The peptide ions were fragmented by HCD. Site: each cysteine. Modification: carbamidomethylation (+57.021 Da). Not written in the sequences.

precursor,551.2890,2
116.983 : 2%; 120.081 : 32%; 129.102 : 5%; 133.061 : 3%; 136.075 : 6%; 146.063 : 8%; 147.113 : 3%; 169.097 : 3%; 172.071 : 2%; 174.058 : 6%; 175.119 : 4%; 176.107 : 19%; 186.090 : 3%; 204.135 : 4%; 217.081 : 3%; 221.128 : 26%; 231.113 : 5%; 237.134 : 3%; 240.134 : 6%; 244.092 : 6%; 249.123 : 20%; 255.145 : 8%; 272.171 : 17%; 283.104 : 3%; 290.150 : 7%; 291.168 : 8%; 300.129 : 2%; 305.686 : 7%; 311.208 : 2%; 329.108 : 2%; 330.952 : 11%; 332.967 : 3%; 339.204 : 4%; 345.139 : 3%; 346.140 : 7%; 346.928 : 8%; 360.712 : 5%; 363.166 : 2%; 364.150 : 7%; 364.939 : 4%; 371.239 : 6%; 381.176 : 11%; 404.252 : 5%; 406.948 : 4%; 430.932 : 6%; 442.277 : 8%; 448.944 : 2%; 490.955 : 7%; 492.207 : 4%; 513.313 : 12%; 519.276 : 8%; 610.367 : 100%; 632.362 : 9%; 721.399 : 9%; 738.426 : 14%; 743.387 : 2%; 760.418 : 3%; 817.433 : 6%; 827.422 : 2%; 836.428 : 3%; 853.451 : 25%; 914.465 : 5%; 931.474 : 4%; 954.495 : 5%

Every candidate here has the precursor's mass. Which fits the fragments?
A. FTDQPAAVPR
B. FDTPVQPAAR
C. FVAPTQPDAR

The peptide is FTDQPAAVPR (A). Matched b and y ion counts: 13 for A, 4 for B and 2 for C.

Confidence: 99%
Marked peaks: imm F 120.081 | internal-PA 169.097 | y1 175.119 | internal-TD 217.081 | a2 221.128 | b2-H2O 231.113 | internal-PAA 240.134 | internal-DQ 244.092 | b2 249.123 | y2-NH3 255.145 | y2 272.171 | y6++ 305.686 | internal-PAAV 339.204 | internal-TDQ 345.139 | b3-H2O 346.140 | b3 364.150 | y3 371.239 | y4 442.277 | b4 492.207 | y5 513.313 | y6 610.367 | y7-NH3 721.399 | y7 738.426 | y8-NH3 836.428 | y8 853.451 | y9 954.495